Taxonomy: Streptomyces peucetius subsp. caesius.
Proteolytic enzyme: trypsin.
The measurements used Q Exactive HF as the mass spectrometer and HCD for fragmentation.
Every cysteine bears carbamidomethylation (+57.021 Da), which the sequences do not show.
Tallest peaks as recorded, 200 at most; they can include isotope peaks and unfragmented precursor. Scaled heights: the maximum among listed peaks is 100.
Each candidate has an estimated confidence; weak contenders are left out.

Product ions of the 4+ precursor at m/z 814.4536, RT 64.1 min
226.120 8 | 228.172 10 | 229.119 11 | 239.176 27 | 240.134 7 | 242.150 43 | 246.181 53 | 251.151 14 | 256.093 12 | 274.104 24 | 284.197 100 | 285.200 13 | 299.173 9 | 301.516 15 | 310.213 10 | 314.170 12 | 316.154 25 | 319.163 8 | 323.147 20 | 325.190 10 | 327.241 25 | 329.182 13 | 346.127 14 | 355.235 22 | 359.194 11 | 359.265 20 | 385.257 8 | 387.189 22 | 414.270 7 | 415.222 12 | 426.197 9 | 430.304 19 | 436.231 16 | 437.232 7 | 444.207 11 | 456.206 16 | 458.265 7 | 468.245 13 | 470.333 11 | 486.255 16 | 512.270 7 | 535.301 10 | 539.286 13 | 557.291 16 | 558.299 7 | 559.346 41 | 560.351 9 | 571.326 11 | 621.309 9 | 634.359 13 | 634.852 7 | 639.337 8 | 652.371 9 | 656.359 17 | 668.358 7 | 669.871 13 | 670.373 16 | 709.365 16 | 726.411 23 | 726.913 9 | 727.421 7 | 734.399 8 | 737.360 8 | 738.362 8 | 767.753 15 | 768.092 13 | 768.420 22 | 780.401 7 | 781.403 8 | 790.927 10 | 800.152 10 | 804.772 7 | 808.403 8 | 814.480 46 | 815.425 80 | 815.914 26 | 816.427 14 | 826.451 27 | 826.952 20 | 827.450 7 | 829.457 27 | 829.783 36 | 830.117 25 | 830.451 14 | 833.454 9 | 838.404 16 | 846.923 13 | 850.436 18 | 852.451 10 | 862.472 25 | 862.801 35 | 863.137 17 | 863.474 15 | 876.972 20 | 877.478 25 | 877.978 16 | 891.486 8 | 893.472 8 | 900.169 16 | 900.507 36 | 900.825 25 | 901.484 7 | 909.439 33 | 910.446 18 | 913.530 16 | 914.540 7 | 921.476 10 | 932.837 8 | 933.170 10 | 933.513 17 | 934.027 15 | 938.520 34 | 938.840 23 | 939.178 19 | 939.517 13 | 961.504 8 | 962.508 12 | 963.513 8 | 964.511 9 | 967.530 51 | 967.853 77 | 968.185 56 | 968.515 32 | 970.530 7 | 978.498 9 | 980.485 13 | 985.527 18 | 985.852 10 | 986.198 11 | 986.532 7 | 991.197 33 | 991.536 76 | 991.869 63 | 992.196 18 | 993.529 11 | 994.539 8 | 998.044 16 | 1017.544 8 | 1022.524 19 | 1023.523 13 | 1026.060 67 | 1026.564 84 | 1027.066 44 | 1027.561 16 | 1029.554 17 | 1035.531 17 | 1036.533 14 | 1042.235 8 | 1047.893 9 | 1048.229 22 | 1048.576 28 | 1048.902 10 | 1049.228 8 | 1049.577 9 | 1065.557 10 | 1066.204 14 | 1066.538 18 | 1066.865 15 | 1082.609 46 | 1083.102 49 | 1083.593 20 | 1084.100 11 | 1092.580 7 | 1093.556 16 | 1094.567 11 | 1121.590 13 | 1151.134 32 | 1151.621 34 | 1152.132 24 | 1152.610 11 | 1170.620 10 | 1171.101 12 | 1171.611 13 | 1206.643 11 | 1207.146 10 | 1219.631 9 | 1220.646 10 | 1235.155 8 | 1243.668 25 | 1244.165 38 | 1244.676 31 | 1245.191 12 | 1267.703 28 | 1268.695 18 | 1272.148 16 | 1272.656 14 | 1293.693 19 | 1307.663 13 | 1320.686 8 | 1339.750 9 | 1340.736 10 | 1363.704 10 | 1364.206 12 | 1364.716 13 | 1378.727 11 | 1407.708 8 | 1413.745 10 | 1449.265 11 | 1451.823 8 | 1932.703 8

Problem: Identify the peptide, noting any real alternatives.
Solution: LGLASDLVGQHLGQLTAELAPSRGPVDEALVK
Estimated confidence: secure

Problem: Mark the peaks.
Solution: b3 = 284.197, y20++ M+1 = 1026.564, y29+++ M+1 = 991.536, y20++ = 1026.060, y29+++ M+2 = 991.869, y2 = 246.181, y28+++ = 967.530, y21++ M+1 = 1083.102, y21++ = 1082.609, y20++ M+2 = 1027.066, internal QL = 242.150, y5 = 559.346, y24++ M+1 = 1244.165, y26+++ M+1 = 900.507, y25+++ M+1 = 862.801, y27+++ = 938.520, y29+++ = 991.197, y22++ = 1151.134, y24++ M+2 = 1244.676, y12 = 1267.703, y24+++ = 829.457, b9 = 826.451, y17++ M+1 = 877.478, a4 = 327.241, y25+++ = 862.472, y24++ = 1243.668, internal ASD = 274.104, y14++ = 726.411, internal LASD = 387.189, y31+++ M+1 = 1048.229, b4 = 355.235, y22+++ M+2 = 768.420, y17++ = 876.972, y3 = 359.265, internal GQH = 323.147, y4 = 430.304, b20-H2O++ = 985.527, y29+++ M+3 = 992.196, y25+++ M+2 = 863.137, y6-H2O = 656.359, internal GQHL = 436.231, b6 = 557.291, y20++ M+3 = 1027.561, y26+++ = 900.169, b7 = 670.373, y17++ M+2 = 877.978, y22+++ = 767.753, y25+++ M+3 = 863.474, internal HL = 251.151, y13++ = 669.871, y6-NH3++ = 329.182, b3 M+1 = 285.200, b6-H2O = 539.286, y22+++ M+1 = 768.092, y12++ = 634.359, internal AEL = 314.170, internal SDLV = 415.222, internal ASD-H2O = 256.093, y23-NH3++ = 1206.643, internal DL = 229.119, y23-NH3++ M+1 = 1207.146, y15++ = 790.927, y2-H2O = 228.172, y26-H2O++ = 1340.736, internal LGQ = 299.173, y5 M+1 = 560.351, y14++ M+1 = 726.913, b7-H2O = 652.371, y31+++ = 1047.893, y14 = 1451.823, b18-H2O++ = 893.472, y24-NH3++ = 1235.155, y20-NH3++ = 1017.544, b9 M+1 = 827.450, b6 M+1 = 558.299, internal GQHL M+1 = 437.232

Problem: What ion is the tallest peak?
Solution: m/z 284.197 corresponds to b3, i.e. the first 3 residues (LGL), charge 1+.